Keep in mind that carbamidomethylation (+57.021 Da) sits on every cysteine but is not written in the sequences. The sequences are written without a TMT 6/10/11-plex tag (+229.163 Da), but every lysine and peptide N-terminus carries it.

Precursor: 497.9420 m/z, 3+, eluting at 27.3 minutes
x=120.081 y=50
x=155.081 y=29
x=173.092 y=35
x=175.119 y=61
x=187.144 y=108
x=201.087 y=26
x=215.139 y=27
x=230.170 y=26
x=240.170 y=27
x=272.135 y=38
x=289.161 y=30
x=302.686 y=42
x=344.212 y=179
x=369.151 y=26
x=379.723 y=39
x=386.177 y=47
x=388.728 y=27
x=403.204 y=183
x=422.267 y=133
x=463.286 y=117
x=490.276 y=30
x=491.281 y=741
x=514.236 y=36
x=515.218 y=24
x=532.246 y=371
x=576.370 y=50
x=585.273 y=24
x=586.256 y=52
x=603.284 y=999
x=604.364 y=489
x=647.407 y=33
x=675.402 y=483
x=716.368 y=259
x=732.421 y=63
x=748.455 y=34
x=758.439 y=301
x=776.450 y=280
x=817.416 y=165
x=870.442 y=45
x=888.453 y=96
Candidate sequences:
* NFLATLAENNR (0.99)
Modified residues: only the fixed ones
Chemical formula: C62[13C]4H107N18[15N]O20
Intensity explained: 93%
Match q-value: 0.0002
From protein: ATP synthase subunit 5, mitochondrial (CTHT_0005850, G0RY90)
Protein's organism: Chaetomium thermophilum
Fragment ions:
mz,ion
120.081,F immonium
155.081,AT-18 internal
173.092,AT internal
175.119,y1
187.144,TL-28 internal
201.087,AE internal
215.139,TL internal
230.170,whole tag
272.135,y2-17
289.161,y2
344.212,b1
386.177,y3-17
403.204,y3
463.286,a2
491.281,b2
514.236,y4-18
515.218,y4-17
532.246,y4
576.370,a3
585.273,y5-18
586.256,y5-17
603.284,y5
604.364,b3
647.407,a4
675.402,b4
716.368,y6
748.455,a5
758.439,b5-18
776.450,b5
817.416,y7
870.442,y8-18
888.453,y8

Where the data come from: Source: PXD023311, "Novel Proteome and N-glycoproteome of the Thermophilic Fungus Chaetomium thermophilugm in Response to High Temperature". The sample under study is from Thermochaetoides thermophila. Recorded for this sample: strain: CGMCC 3.17990; material: mycelium; medium: CCM medium; time: 3 days growth; temperature: 30, 50 and 55 °C mixed in one TMT set; fraction: 3. Protease used: trypsin. Spectra were recorded on Q Exactive Plus using HCD fragmentation.